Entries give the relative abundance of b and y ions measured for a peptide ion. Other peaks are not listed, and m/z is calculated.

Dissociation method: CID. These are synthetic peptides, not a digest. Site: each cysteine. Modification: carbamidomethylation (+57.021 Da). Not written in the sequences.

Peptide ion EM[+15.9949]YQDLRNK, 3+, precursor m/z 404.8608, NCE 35
468.749 ... 100 = y7++
387.217 ... 37 = y6++
265.674 ... 36 = y4++
323.188 ... 27 = y5++
683.234 ... 4 = b5
542.266 ... 2 = y8++
533.735 ... 1 = b8++
568.207 ... 1 = b4

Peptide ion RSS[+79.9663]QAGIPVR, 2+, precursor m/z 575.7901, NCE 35
371.240 ... 100 = y3
780.340 ... 81 = b7
740.441 ... 31 = y7
541.346 ... 21 = y5
907.440 ... 16 = y8
612.383 ... 14 = y6
976.461 ... 12 = b9
244.140 ... 11 = b2
610.234 ... 11 = b5
175.119 ... 9 = y1
484.324 ... 9 = y4
667.256 ... 7 = b6
488.734 ... 3 = b9++
497.740 ... 3 = y9++
539.197 ... 3 = b4
411.139 ... 2 = b3
994.472 ... 2 = y9
274.187 ... 1 = y2
390.674 ... 1 = b7++

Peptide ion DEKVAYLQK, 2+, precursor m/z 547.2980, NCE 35
622.356 ... 100 = y5
721.424 ... 99 = y6
489.785 ... 87 = y8++
425.263 ... 49 = y7++
472.240 ... 36 = b4
849.519 ... 21 = y7
706.341 ... 16 = b6
947.483 ... 15 = b8
388.255 ... 14 = y3
245.077 ... 13 = b2
275.171 ... 9 = y2
373.172 ... 9 = b3
551.319 ... 9 = y4
819.425 ... 9 = b7
410.216 ... 6 = b7++
276.163 ... 3 = y4++
474.245 ... 3 = b8++
361.216 ... 2 = y6++
311.682 ... 1 = y5++
353.674 ... 1 = b6++